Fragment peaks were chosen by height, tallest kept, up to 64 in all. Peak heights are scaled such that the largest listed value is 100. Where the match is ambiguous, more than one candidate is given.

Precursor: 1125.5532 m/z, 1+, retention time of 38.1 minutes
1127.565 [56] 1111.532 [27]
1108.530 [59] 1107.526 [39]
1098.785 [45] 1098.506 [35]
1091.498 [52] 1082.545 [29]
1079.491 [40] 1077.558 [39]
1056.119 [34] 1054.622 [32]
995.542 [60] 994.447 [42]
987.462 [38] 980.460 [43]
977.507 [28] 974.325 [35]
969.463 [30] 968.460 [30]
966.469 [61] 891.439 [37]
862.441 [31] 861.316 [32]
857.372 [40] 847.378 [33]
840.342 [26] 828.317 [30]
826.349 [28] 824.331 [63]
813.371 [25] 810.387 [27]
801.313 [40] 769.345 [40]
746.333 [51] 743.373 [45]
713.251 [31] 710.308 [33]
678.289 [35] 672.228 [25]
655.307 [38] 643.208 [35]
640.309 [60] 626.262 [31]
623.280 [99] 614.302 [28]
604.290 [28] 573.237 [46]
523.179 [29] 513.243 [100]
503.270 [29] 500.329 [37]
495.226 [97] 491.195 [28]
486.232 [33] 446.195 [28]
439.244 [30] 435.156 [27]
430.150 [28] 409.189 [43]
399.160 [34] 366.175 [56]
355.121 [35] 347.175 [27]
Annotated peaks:
- 623.280: y5-NH3
- 495.226: y4-NH3
- 640.309: y5
- 1108.530: prec-NH3
- 573.237: int. WEQE
- 994.447: b8
- 857.372: b7
- 769.345: y6
- 1107.526: prec-H2O
- 486.232: b4
- 614.302: b5
- 840.342: b7-NH3
Matches:
1. GLWEQENHL: high, 99%
PTMs: none | Elemental formula: C50H72N14O16 | Explained intensity: 24% | Bonds covered: 5 of 8 | From protein: KATNB1-like protein 1 (KATNBL1, Q9H079) | Location: 274-282 | Order not fixed by the main ion series: G1-W3, E6-N7

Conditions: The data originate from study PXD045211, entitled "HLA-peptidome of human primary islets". Sample from Homo sapiens. The study asks how interferon-alpha changes the HLA class I peptide repertoire presented by pancreatic beta cells, relevant to type 1 diabetes. This dataset holds the validation arm: HLA-I-bound peptides eluted from untreated primary human islet preparations from two non-diabetic donors, each injected twice. Experimental condition: material: pancreatic islets; clinical group: non-diabetic donor; treatment: none (untreated); extract: HLA class I-bound peptides (W6/32 immunoprecipitation). Prep note: protease digestion skipped. Mass spectrometer: timsTOF SCP.